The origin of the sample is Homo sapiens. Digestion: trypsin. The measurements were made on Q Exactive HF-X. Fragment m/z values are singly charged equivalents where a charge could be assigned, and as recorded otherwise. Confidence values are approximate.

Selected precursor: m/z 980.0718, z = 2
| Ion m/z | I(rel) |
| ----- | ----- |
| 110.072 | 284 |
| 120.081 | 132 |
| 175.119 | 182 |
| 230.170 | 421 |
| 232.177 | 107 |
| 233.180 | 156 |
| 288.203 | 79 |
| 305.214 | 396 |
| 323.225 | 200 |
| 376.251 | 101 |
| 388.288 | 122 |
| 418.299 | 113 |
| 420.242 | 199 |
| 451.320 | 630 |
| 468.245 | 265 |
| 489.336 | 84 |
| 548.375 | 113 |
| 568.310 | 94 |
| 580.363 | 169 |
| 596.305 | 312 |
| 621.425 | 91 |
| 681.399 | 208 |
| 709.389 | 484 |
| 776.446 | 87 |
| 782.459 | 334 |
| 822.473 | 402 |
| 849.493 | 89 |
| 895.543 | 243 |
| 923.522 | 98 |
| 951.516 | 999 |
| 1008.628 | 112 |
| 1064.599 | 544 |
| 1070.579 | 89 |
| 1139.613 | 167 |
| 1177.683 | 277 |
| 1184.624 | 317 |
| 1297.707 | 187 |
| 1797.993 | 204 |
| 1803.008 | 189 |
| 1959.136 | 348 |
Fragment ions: {"y1 +K(+304.21)": 451.320, "y2 +E": 580.363, "y4 +TT": 782.459, "y5 +I": 895.543, "y6 +I": 1008.628, "b1 +(+304.21)-M(+31.99)": 468.245, "b2 +Q": 596.305, "b3 +L": 709.389, "b4 +L": 822.473, "b5 +E": 951.516, "b6 +I": 1064.599, "b7 +I": 1177.683, "a2": 568.310, "a5": 923.522, "precursor": 1959.136, "tag ion": 305.214}
Top candidate: (+304.21)-M(+31.99)QLLEIITTEK(+304.21) - 90%
PTMs: a TMTpro tag on the N-terminus, dioxidation on M1 and a TMTpro tag on K11 | Molecular formula: C74[13C]14H153N15[15N]4O27S | Matched intensity: 59% | Backbone bonds with an ion: 9 of 10 | Protein: Trifunctional enzyme subunit alpha, mitochondrial (HADHA, P40939) | Measured neutral mass: 1958.129 Da | Order not shown by the fragments: none